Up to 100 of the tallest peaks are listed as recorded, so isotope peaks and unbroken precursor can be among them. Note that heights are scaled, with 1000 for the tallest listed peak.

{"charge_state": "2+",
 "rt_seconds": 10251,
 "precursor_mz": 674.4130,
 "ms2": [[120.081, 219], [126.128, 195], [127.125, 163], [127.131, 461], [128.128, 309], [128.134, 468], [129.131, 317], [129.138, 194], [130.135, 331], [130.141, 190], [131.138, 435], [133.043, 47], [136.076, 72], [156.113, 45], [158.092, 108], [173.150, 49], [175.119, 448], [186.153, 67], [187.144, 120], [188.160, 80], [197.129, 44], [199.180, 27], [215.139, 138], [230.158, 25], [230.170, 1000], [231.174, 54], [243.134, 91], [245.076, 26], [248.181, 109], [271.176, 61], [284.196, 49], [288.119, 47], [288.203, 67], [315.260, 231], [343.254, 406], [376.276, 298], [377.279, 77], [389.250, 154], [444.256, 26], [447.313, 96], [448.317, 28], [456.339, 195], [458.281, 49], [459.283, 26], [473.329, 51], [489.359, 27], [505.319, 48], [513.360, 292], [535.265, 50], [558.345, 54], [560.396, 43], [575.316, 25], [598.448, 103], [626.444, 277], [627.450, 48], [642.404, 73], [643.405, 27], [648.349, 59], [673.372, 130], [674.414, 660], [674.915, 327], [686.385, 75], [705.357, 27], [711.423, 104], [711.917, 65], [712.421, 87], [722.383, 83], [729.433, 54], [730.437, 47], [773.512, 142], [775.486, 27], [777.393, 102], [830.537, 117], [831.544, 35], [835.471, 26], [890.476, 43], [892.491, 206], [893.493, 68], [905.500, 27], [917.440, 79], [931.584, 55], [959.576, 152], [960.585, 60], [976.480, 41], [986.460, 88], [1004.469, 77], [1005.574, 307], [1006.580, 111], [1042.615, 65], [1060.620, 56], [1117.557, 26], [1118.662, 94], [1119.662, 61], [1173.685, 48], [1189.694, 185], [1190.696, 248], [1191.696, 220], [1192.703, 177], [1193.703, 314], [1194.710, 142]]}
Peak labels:
- 175.119: y1 +R
- 288.203: y2 +L
- 389.250: y3 +T
- 575.316: y5 +GE
- 722.383: y6 +F
- 835.471: y7 +L
- 892.491: y8 +G
- 1005.574: y9 +L
- 343.254: b1 +[TMT6plex]-L
- 456.339: b2 +L
- 513.360: b3 +G
- 626.444: b4 +L
- 773.512: b5 +F
- 830.537: b6 +G
- 959.576: b7 +E
- 1060.620: b8 +T
- 158.092: y1-NH3
- 271.176: y2-NH3
- 705.357: y6-NH3
- 1042.615: b8-H2O
- 315.260: a1
- 598.448: a4
- 931.584: a7
- 674.414: p^2+
- 187.144: TL-CO internal
- 197.129: TL-H2O internal
- 215.139: TL internal
- 284.196: LGL internal
- 288.119: GET internal
- 120.081: imm. F
- 230.170: cleaved tag
- 126.128: reporter ion
- 127.125: reporter ion
- 127.131: reporter ion
- 128.128: reporter ion
- 128.134: reporter ion
- 129.131: reporter ion
- 129.138: reporter ion
- 130.135: reporter ion
- 130.141: reporter ion
- 131.138: reporter ion
- 231.174: cleaved tag 13C
- 627.450: b4 13C
- 674.915: p^2+ 13C
- 831.544: b6 13C
- 893.493: y8 13C
- 960.585: b7 13C
- 1006.580: y9 13C
Putative peptide: [TMT6plex]-LLGLFGETLR
Match confidence: 0.99
Next best: none found
PTMs: a TMT 6/10/11-plex tag on the N-terminus
Elemental formula: C60[13C]4H107N14[15N]O16
Calculated mass: 1346.8125 Da
Mass error: -0.8 ppm
Bonds covered: 9 of 9
From protein: Pericentrin (PCNT, O95613)
Order taken from the database: none

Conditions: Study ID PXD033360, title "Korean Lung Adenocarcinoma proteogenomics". The biological source of the sample is Homo sapiens. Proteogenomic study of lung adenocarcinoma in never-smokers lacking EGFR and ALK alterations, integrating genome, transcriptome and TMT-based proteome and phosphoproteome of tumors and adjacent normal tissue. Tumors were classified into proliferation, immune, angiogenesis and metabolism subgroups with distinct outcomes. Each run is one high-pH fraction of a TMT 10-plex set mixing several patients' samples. Conditions of this sample: material: lung tissue; clinical group: never-smoker lung adenocarcinoma without EGFR or ALK alteration; extract: tryptic peptides, high-pH reversed-phase fraction, global proteome; fraction: 6. The protease used was trypsin. MS2 spectra: HCD, acquired on Q Exactive.